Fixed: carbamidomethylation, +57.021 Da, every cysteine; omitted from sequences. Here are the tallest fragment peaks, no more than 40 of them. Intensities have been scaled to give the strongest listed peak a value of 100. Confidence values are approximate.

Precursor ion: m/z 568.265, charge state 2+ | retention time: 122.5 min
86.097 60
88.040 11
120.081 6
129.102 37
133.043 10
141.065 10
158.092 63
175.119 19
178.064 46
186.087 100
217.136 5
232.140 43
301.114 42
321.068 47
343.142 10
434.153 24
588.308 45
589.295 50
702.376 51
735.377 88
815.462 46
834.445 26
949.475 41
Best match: CCLIELDGR 99%
Modifications: only the fixed ones; Theoretical neutral mass: 1134.5162 Da; Explained intensity: 48%; Bond coverage: 5 of 8; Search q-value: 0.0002; Species: Pseudomonas putida; Observed mass: 1134.515 Da
Peaks accounted for:
| m/z | ion |
|---|---|
| 175.119 | y1 |
| 232.140 | y2 |
| 589.295 | y5 |
| 702.376 | y6 |
| 815.462 | y7 |
| 321.068 | b2 |
| 434.153 | b3 |
| 158.092 | y1-17 |
| 133.043 | a1 |
| 86.097 | immonium L/I |
| 88.040 | immonium D |

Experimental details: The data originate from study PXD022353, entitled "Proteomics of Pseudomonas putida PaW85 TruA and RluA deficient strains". Sample from Pseudomonas putida KT2440. Sample conditions: strain: PaW85 (KT2440 isogenic); material: whole cells; genotype: rluA deletion; medium: M9 glucose + casamino acids; time: mid-log phase. Digestion protease: trypsin. Instrument used: LTQ Orbitrap XL.